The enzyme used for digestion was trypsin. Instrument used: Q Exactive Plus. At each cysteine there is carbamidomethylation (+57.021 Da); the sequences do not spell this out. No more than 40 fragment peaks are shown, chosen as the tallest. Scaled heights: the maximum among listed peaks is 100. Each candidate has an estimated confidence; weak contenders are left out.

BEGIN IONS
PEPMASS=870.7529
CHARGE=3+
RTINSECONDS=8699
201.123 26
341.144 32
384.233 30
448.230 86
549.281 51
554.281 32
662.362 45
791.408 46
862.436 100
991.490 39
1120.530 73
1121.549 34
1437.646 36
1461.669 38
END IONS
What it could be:
* LYAATAVIESPGGEMEEAELTSWR	0.90
Modifications: none | Molecular formula: C114H176N28O40S | Calculated mass: 2609.2319 Da | Precursor mass error: +1.9 ppm | Intensity explained: 76% | Backbone bonds with an ion: 8 of 23 | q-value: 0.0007 | Residues whose order the peaks leave open: L1-G12, G13-M15, S22-R24
Assigned peaks:
448.23  y3
549.28  y4
662.36  y5
791.41  y6
862.44  y7
991.49  y8
1120.53  y9
1437.65  y12
341.14  internal PGGE